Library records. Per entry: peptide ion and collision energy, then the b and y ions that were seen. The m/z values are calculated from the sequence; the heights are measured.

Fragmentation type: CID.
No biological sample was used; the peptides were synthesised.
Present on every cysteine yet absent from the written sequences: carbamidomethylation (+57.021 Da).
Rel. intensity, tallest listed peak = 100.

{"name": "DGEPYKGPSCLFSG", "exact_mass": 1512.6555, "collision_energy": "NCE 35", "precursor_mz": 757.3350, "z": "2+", "mz": [302.098, 310.140, 374.169, 399.151, 423.224, 466.211, 546.227, 558.263, 562.214, 583.254, 602.769, 606.790, 670.286, 671.311, 676.303, 690.309, 699.822, 719.819, 747.331, 767.339, 824.361, 844.384, 931.416, 952.456, 1091.446, 1115.519, 1204.530, 1212.572, 1341.614, 1351.599, 1398.636], "rel_int": [10, 7, 1, 1, 3, 1, 3, 1, 12, 12, 33, 63, 5, 5, 100, 18, 7, 51, 10, 4, 14, 2, 7, 7, 11, 2, 30, 11, 1, 4, 1], "assignment": ["b(3)+", "y(3)+", "b(7)++", "b(4)+", "y(4)+", "b(9)++", "b(10)++", "y(10)++", "b(5)+", "y(5)+", "b(11)++", "y(11)++", "y(6)+", "y(12)++", "b(12)++", "b(6)+", "y(13)++", "b(13)++", "b(7)+", "y(7)+", "y(8)+", "b(8)+", "b(9)+", "y(9)+", "b(10)+", "y(10)+", "b(11)+", "y(11)+", "y(12)+", "b(12)+", "y(13)+"]}

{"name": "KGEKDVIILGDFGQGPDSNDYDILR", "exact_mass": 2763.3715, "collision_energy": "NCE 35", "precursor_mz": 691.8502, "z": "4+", "mz": [201.147, 222.134, 288.203, 295.180, 315.166, 329.182, 332.874, 340.192, 351.882, 385.724, 390.224, 397.706, 401.287, 439.247, 442.266, 443.261, 454.727, 458.254, 498.243, 498.808, 500.940, 516.314, 519.947, 527.319, 552.298, 555.757, 558.288, 584.832, 590.640, 604.283, 619.651, 632.794, 657.357, 657.665, 658.366, 679.377, 696.823, 725.334, 750.906, 770.441, 779.417, 788.705, 794.404, 798.868, 817.411, 826.399, 856.382, 860.426, 864.094, 879.433, 883.525, 884.892, 885.457, 908.447, 928.973, 941.434, 985.995, 995.479, 996.609, 1043.508, 1053.630, 1054.518, 1110.506, 1125.040, 1161.566, 1168.657, 1182.553, 1207.559, 1225.614, 1239.095, 1264.580, 1315.726, 1318.646, 1372.747, 1392.639, 1557.827, 1596.729, 1654.880], "rel_int": [1, 1, 8, 1, 1, 1, 1, 3, 1, 6, 1, 2, 8, 1, 16, 2, 3, 4, 3, 22, 4, 26, 22, 3, 1, 2, 2, 18, 3, 20, 30, 41, 5, 5, 23, 37, 2, 3, 100, 16, 57, 16, 20, 3, 3, 23, 3, 1, 17, 5, 7, 10, 25, 11, 8, 5, 5, 6, 3, 14, 1, 1, 2, 1, 1, 1, 8, 4, 1, 4, 1, 1, 1, 1, 1, 1, 1, 1], "assignment": ["y(3)++", "b(4)++", "y(2)+", "b(8)+++", "b(3)+", "b(6)++", "b(9)+++", "y(5)++", "b(10)+++", "b(7)++", "b(11)+++", "y(6)++", "y(3)+", "b(12)+++", "b(8)++", "b(4)+", "y(7)++", "b(13)+++", "y(8)++", "b(9)++", "b(14)+++", "y(4)+", "b(15)+++", "b(10)++", "b(16)+++", "y(9)++", "b(5)+", "b(11)++", "b(17)+++", "y(10)++", "b(18)+++", "y(11)++", "b(6)+", "b(19)+++", "b(12)++", "y(5)+", "y(12)++", "y(13)++", "b(14)++", "b(7)+", "b(15)++", "b(22)+++", "y(6)+", "y(14)++", "y(22)+++", "b(23)+++", "y(15)++", "y(23)+++", "b(24)+++", "y(24)+++", "b(8)+", "y(16)++", "b(17)++", "y(7)+", "b(18)++", "y(17)++", "b(19)++", "y(8)+", "b(9)+", "b(20)++", "b(10)+", "y(19)++", "y(9)+", "b(21)++", "y(21)++", "b(11)+", "b(22)++", "y(10)+", "y(22)++", "b(23)++", "y(11)+", "b(12)+", "y(24)++", "b(13)+", "y(12)+", "b(15)+", "y(14)+", "b(16)+"]}

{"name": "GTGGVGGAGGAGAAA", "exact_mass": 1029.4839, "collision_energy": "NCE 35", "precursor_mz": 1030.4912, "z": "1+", "mz": [360.188, 417.209, 474.231, 486.231, 545.268, 557.268, 602.289, 614.289, 659.311, 671.311, 742.348, 758.379, 799.369, 815.401, 870.406, 872.422, 941.444, 973.470], "rel_int": [1, 1, 16, 1, 9, 5, 13, 4, 59, 4, 19, 8, 12, 15, 59, 61, 100, 3], "assignment": ["y(5)+", "y(6)+", "y(7)+", "b(7)+", "y(8)+", "b(8)+", "y(9)+", "b(9)+", "y(10)+", "b(10)+", "b(11)+", "y(11)+", "b(12)+", "y(12)+", "b(13)+", "y(13)+", "b(14)+", "y(14)+"]}

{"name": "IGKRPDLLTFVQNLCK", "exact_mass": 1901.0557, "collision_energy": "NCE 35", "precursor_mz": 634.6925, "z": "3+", "mz": [171.113, 228.158, 299.208, 307.143, 331.668, 334.198, 381.202, 390.740, 420.228, 447.282, 454.737, 455.309, 497.806, 505.260, 534.270, 552.362, 561.802, 571.340, 618.344, 620.874, 662.329, 667.389, 675.858, 684.904, 724.384, 741.925, 761.397, 780.473, 798.467, 802.435, 866.482, 878.482, 893.557, 894.993, 908.466, 994.604, 1009.514, 1122.598, 1141.673, 1235.682, 1240.741, 1368.800, 1595.927], "rel_int": [1, 1, 2, 17, 3, 9, 11, 10, 10, 70, 28, 28, 61, 21, 46, 6, 9, 100, 21, 92, 88, 14, 2, 46, 7, 25, 95, 24, 48, 8, 11, 64, 38, 30, 55, 15, 40, 5, 7, 2, 1, 1, 1], "assignment": ["b(2)+", "b(4)++", "b(3)+", "y(2)+", "y(5)++", "b(6)++", "y(6)++", "b(7)++", "y(3)+", "b(8)++", "y(7)++", "b(4)+", "b(9)++", "y(8)++", "y(4)+", "b(5)+", "y(9)++", "b(10)++", "y(10)++", "b(11)++", "y(5)+", "b(6)+", "y(11)++", "b(12)++", "y(12)++", "b(13)++", "y(6)+", "b(7)+", "b(14)++", "y(13)++", "y(14)++", "b(15)++", "b(8)+", "y(15)++", "y(7)+", "b(9)+", "y(8)+", "y(9)+", "b(10)+", "y(10)+", "b(11)+", "b(12)+", "b(14)+"]}

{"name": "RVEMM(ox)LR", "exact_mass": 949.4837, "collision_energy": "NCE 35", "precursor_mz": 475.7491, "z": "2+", "mz": [175.119, 256.177, 288.203, 332.151, 348.164, 385.219, 397.699, 435.238, 516.260, 566.279, 663.295, 695.321, 776.379, 794.390], "rel_int": [26, 5, 6, 6, 1, 45, 1, 100, 14, 38, 24, 13, 41, 24], "assignment": ["y(1)+", "b(2)+", "y(2)+", "b(5)++", "y(5)++", "b(3)+", "y(6)++", "y(3)+", "b(4)+", "y(4)+", "b(5)+", "y(5)+", "b(6)+", "y(6)+"]}

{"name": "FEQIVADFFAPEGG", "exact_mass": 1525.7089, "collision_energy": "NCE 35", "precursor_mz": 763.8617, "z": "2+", "mz": [262.103, 277.118, 359.156, 405.177, 430.193, 518.261, 577.262, 617.329, 688.366, 724.330, 803.393, 839.357, 910.394, 950.462, 1009.463, 1097.530, 1122.547, 1168.567, 1250.605, 1265.620, 1394.663], "rel_int": [1, 2, 69, 9, 68, 15, 28, 52, 73, 100, 93, 73, 69, 35, 29, 97, 6, 94, 1, 1, 1], "assignment": ["y(3)+", "b(2)+", "y(4)+", "b(3)+", "y(5)+", "b(4)+", "y(6)+", "b(5)+", "b(6)+", "y(7)+", "b(7)+", "y(8)+", "y(9)+", "b(8)+", "y(10)+", "b(9)+", "y(11)+", "b(10)+", "y(12)+", "b(11)+", "b(12)+"]}

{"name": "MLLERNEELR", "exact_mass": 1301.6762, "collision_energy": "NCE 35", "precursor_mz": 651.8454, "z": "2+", "mz": [245.132, 288.203, 322.183, 358.216, 379.205, 408.720, 417.246, 443.726, 473.241, 487.258, 508.247, 529.783, 546.288, 564.790, 586.325, 643.360, 660.331, 757.403, 816.432, 886.445, 945.475, 1015.488, 1058.559, 1128.572, 1171.643], "rel_int": [4, 58, 1, 2, 1, 19, 13, 1, 2, 2, 2, 7, 3, 1, 3, 51, 9, 4, 1, 24, 1, 100, 1, 18, 1], "assignment": ["b(2)+", "y(2)+", "b(5)++", "b(3)+", "b(6)++", "y(6)++", "y(3)+", "b(7)++", "y(7)++", "b(4)+", "b(8)++", "y(8)++", "y(4)+", "b(9)++", "y(9)++", "b(5)+", "y(5)+", "b(6)+", "y(6)+", "b(7)+", "y(7)+", "b(8)+", "y(8)+", "b(9)+", "y(9)+"]}

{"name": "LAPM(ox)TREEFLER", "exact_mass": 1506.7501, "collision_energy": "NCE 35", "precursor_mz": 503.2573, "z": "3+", "mz": [175.119, 185.128, 209.126, 282.181, 282.661, 304.162, 343.686, 347.182, 408.208, 411.703, 417.246, 429.217, 472.729, 489.754, 530.264, 540.278, 546.263, 564.314, 613.795, 662.322, 667.326, 686.365, 693.357, 697.840, 815.408, 822.399, 944.451], "rel_int": [1, 6, 1, 1, 1, 1, 1, 1, 1, 1, 1, 1, 2, 1, 1, 1, 1, 1, 1, 100, 1, 1, 1, 3, 1, 1, 1], "assignment": ["y(1)+", "b(2)+", "y(3)++", "b(3)+", "y(4)++", "y(2)+", "b(6)++", "y(5)++", "b(7)++", "y(6)++", "y(3)+", "b(4)+", "b(8)++", "y(7)++", "b(5)+", "y(8)++", "b(9)++", "y(4)+", "y(9)++", "y(10)++", "b(11)++", "b(6)+", "y(5)+", "y(11)++", "b(7)+", "y(6)+", "b(8)+"]}

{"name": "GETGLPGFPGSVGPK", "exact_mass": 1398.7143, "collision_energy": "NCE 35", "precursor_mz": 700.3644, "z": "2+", "mz": [244.166, 288.119, 301.187, 345.140, 400.255, 423.229, 458.225, 471.756, 487.287, 528.298, 544.309, 555.277, 556.809, 607.332, 612.299, 641.362, 671.854, 759.367, 788.430, 845.452, 856.420, 913.441, 942.504, 1000.473, 1055.588, 1099.542, 1112.610, 1156.563, 1213.658], "rel_int": [1, 2, 1, 1, 1, 1, 28, 6, 1, 1, 1, 1, 1, 4, 1, 10, 1, 8, 1, 2, 1, 1, 100, 1, 1, 1, 1, 1, 1], "assignment": ["y(2)+", "b(3)+", "y(3)+", "b(4)+", "y(4)+", "y(9)++", "b(5)+", "y(10)++", "y(5)+", "y(11)++", "y(6)+", "b(6)+", "y(12)++", "y(13)++", "b(7)+", "y(7)+", "y(14)++", "b(8)+", "y(8)+", "y(9)+", "b(9)+", "b(10)+", "y(10)+", "b(11)+", "y(11)+", "b(12)+", "y(12)+", "b(13)+", "y(13)+"]}

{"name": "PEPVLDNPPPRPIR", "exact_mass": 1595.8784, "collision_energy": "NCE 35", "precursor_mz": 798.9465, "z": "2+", "mz": [227.103, 288.203, 324.155, 385.256, 416.761, 423.224, 473.783, 531.296, 536.308, 541.357, 637.372, 638.410, 651.335, 655.349, 685.899, 735.462, 750.420, 765.378, 832.515, 862.430, 946.558, 959.483, 1056.536, 1061.585, 1174.669, 1212.637, 1273.738, 1309.690, 1370.790, 1422.774], "rel_int": [1, 1, 2, 7, 3, 5, 60, 2, 6, 1, 1, 3, 43, 2, 100, 12, 5, 14, 29, 1, 77, 1, 1, 5, 1, 3, 1, 1, 1, 7], "assignment": ["b(2)+", "y(2)+", "b(3)+", "y(3)+", "y(7)++", "b(4)+", "y(8)++", "y(9)++", "b(5)+", "y(4)+", "y(11)++", "y(5)+", "b(6)+", "b(12)++", "y(12)++", "y(6)+", "y(13)++", "b(7)+", "y(7)+", "b(8)+", "y(8)+", "b(9)+", "b(10)+", "y(9)+", "y(10)+", "b(11)+", "y(11)+", "b(12)+", "y(12)+", "b(13)+"]}

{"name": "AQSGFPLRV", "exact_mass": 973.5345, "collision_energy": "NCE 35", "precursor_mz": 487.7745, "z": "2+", "mz": [200.103, 274.187, 287.135, 316.200, 344.156, 387.271, 388.227, 429.235, 452.256, 484.324, 491.225, 588.278, 631.393, 688.414, 701.362, 775.446, 857.463, 903.505], "rel_int": [38, 10, 11, 1, 3, 3, 2, 44, 6, 5, 1, 1, 10, 29, 3, 100, 10, 1], "assignment": ["b(2)+", "y(2)+", "b(3)+", "y(5)++", "b(4)+", "y(3)+", "y(7)++", "b(8)++", "y(8)++", "y(4)+", "b(5)+", "b(6)+", "y(5)+", "y(6)+", "b(7)+", "y(7)+", "b(8)+", "y(8)+"]}

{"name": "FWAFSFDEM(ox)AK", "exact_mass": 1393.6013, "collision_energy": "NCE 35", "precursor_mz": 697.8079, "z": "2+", "mz": [218.150, 334.155, 365.185, 405.192, 422.181, 494.228, 531.234, 552.261, 609.255, 624.274, 639.293, 756.323, 786.361, 843.355, 901.388, 990.424, 1030.431, 1061.461, 1177.466, 1247.540, 1248.503], "rel_int": [1, 39, 2, 30, 1, 6, 1, 12, 14, 8, 8, 24, 4, 59, 6, 55, 1, 100, 1, 2, 3], "assignment": ["y(2)+", "b(2)+", "y(3)+", "b(3)+", "y(7)++", "y(4)+", "y(9)++", "b(4)+", "y(5)+", "y(10)++", "b(5)+", "y(6)+", "b(6)+", "y(7)+", "b(7)+", "y(8)+", "b(8)+", "y(9)+", "b(9)+", "y(10)+", "b(10)+"]}

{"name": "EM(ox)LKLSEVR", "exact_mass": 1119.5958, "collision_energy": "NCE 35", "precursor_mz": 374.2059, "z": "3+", "mz": [137.597, 175.119, 202.119, 245.635, 274.187, 277.085, 302.177, 316.178, 359.694, 366.224, 390.169, 403.230, 422.766, 424.215, 490.262, 496.284, 518.264, 603.346, 631.348, 718.380, 731.441, 847.423], "rel_int": [1, 3, 2, 16, 21, 1, 27, 1, 2, 100, 1, 39, 43, 2, 32, 1, 1, 3, 1, 1, 1, 1], "assignment": ["y(2)++", "y(1)+", "y(3)++", "y(4)++", "y(2)+", "b(2)+", "y(5)++", "b(5)++", "b(6)++", "y(6)++", "b(3)+", "y(3)+", "y(7)++", "b(7)++", "y(4)+", "y(8)++", "b(4)+", "y(5)+", "b(5)+", "b(6)+", "y(6)+", "b(7)+"]}

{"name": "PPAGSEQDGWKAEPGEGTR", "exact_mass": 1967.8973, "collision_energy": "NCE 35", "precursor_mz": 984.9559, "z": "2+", "mz": [323.171, 333.188, 410.203, 462.231, 472.743, 519.252, 539.246, 594.294, 612.786, 616.305, 667.305, 677.307, 715.837, 745.348, 754.344, 780.358, 782.332, 816.385, 818.866, 823.874, 839.353, 847.376, 852.385, 887.903, 936.430, 944.480, 1025.432, 1130.559, 1153.527, 1187.580, 1224.564, 1302.607, 1353.607, 1430.666, 1450.660, 1507.681, 1559.708, 1636.724, 1646.740, 1693.745, 1703.762, 1774.799, 1794.793, 1871.852], "rel_int": [1, 9, 2, 1, 1, 2, 6, 1, 1, 91, 7, 1, 1, 13, 1, 1, 80, 25, 1, 2, 1, 1, 6, 19, 37, 20, 4, 5, 15, 100, 7, 9, 51, 7, 1, 1, 2, 7, 1, 1, 2, 3, 1, 1], "assignment": ["b(4)+", "y(3)+", "b(5)+", "y(4)+", "y(9)++", "y(5)+", "b(6)+", "y(11)++", "b(12)++", "y(6)+", "b(7)+", "b(13)++", "y(13)++", "y(7)+", "b(15)++", "y(14)++", "b(8)+", "y(8)+", "b(16)++", "y(15)++", "b(9)+", "b(17)++", "y(16)++", "y(17)++", "y(18)++", "y(9)+", "b(10)+", "y(10)+", "b(11)+", "y(11)+", "b(12)+", "y(12)+", "b(13)+", "y(13)+", "b(14)+", "b(15)+", "y(14)+", "b(16)+", "y(15)+", "b(17)+", "y(16)+", "y(17)+", "b(18)+", "y(18)+"]}